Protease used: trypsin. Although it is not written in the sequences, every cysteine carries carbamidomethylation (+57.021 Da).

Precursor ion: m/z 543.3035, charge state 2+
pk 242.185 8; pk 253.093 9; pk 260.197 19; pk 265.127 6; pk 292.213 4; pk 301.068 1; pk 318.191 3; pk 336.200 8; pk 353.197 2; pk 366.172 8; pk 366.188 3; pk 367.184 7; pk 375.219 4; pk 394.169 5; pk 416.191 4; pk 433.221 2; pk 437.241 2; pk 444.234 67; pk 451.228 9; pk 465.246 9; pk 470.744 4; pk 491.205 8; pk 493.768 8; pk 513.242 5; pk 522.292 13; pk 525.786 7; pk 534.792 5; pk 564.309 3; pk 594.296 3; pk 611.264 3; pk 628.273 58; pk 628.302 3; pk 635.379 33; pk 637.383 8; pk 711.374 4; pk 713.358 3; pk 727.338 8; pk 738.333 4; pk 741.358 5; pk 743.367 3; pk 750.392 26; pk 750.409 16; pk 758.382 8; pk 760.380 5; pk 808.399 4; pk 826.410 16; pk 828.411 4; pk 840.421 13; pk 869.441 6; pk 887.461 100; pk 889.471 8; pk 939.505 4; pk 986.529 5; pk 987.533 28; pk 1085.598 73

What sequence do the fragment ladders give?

The neutral mass is 1084.592 Da for the 2+ precursor at m/z 543.3035.

y ladder, starting at 19.018 for water plus a proton, read from the C-terminus:
y2 260.197: +241.179 = a gap consistent with K + L/I
y3 375.219: +115.022 = D
y4 522.292: +147.073 = F
y5 635.379: +113.087 = L/I
y6 750.409: +115.030 = D
y7 887.461: +137.052 = H
y8 986.529: +99.068 = V
From the last y ion to the intact peptide (MH+): 99.07 = V

Reading from the N-terminal end, the b series starts at a proton (1.007):
b? 336.200: +335.193 = a gap, not read here
b? 451.228: +115.028 = D
b? 564.309: +113.081 = L/I
b? 711.374: +147.065 = F
b? 826.410: +115.036 = D
b? 939.505: +113.095 = L/I
Remainder from the last b ion to MH+ minus water: 128.08 = K

The peptide assignment is VVHDLFDLK, for which the calculated mass is 1084.592 Da. Note that the steps do not separate L from I.

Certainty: 99%
Fragment annotation:
ion	m/z
y2 +LK	260.197
y3 +D	375.219
y4 +F	522.292
y5 +L	635.379
y5 2+	318.191
y6 +D	750.409
y7 +H	887.461
y7 2+	444.234
y8 +V	986.529
y8 2+	493.768
b3 +VVH	336.200
b4 +D	451.228
b5 +L	564.309
b6 +F	711.374
b7 +D	826.410
b8 +L	939.505
y2-H2O	242.185
y7-H2O	869.441
b4-H2O	433.221
b7-H2O	808.399
prec-NH3 2+	534.792
prec	1085.598
int(HD)	253.093
int(VHDL)	465.246
int(HDLF)	513.242